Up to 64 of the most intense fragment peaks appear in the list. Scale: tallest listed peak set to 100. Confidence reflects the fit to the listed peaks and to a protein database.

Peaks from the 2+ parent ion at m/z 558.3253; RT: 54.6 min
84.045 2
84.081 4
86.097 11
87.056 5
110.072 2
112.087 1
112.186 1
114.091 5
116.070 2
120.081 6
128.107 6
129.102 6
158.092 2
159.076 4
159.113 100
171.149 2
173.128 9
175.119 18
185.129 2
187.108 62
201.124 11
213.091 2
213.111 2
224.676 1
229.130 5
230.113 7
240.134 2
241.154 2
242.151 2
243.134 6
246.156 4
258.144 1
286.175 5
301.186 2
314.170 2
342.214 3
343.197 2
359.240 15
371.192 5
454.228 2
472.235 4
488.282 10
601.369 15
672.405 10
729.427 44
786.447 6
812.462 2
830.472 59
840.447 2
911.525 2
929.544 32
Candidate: SVVTGALEIAR, high, 99%
Modified residues: none | Molecular formula: C48H86N14O16 | Bond coverage: 9 of 10 | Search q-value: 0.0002 | Protein: Isoleucine--tRNA ligase (ileS, A0A1I7NLR8) | Neutral mass: 1114.636 Da
Peak identities:
84.045 2 E-H2O immonium
84.081 4 n/a
86.097 11 L/I immonium
87.056 5 n/a
110.072 2 n/a
112.087 1 R-NH3 immonium
112.186 1 n/a
114.091 5 n/a
116.070 2 n/a
120.081 6 n/a
128.107 6 n/a
129.102 6 n/a
158.092 2 y1-NH3
159.076 4 int TG
159.113 100 a2
171.149 2 n/a
173.128 9 int VT-CO
175.119 18 y1
185.129 2 int AL
187.108 62 b2
201.124 11 int VT
213.091 2 n/a
213.111 2 n/a
224.676 1 n/a
229.130 5 y2-NH3
230.113 7 int TGA
240.134 2 int VTG-H2O
241.154 2 n/a
242.151 2 int GAL
243.134 6 int LE
246.156 4 y2
258.144 1 int VTG
286.175 5 b3
301.186 2 y5²⁺
314.170 2 int ALE
342.214 3 y3-NH3
343.197 2 int TGAL
359.240 15 y3
371.192 5 int GALE
454.228 2 n/a
472.235 4 n/a
488.282 10 y4
601.369 15 y5
672.405 10 y6
729.427 44 y7
786.447 6 n/a
812.462 2 y8-H2O
830.472 59 y8
840.447 2 n/a
911.525 2 y9-H2O
929.544 32 y9

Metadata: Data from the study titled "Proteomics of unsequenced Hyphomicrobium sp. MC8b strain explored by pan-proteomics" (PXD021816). The sample comes from Hyphomicrobium sp. MC8b. Recorded for this sample: strain: MC8b; material: cells; medium: mineral minimal medium; time: exponential phase; genome: PRJEB40967. Cleavage enzyme: trypsin. Spectra from Q Exactive HF.